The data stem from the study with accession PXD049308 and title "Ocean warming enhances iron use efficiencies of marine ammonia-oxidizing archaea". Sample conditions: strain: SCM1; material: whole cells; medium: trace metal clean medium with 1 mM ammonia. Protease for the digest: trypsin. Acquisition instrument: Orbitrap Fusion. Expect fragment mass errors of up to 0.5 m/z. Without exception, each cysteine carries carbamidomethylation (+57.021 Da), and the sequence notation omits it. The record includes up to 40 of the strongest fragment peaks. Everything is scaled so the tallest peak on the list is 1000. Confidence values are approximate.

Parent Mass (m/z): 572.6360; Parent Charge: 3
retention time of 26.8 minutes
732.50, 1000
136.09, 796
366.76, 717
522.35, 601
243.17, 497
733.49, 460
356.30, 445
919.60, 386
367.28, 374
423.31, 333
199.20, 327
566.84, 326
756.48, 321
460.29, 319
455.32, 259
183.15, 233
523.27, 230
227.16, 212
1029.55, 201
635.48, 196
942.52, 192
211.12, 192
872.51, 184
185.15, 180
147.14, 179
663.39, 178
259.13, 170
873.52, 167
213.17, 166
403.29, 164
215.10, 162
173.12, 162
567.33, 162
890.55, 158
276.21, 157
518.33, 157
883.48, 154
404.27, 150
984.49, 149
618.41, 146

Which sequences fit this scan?
IKEEYYGTPIVFEK, 0.98

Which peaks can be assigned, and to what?
imm(Y): 136.09
y1: 147.14
y2-NH3: 259.13
y2: 276.21
y6 2+: 366.76
y3: 423.31
y9-H2O 2+: 518.33
y4: 522.35
y4 M+1: 523.27
precursor-H2O 3+: 566.84
y5-NH3: 618.41
y5: 635.48
b5: 663.39
y6: 732.50
y6 M+1: 733.49
y8-H2O: 872.51
b7: 883.48
y8: 890.55
b8: 984.49

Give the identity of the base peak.
m/z 732.50 corresponds to y6, i.e. the last 6 residues (PIVFEK), charge 1+.

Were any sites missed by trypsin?
No cut occurred after K2, so the count is 1.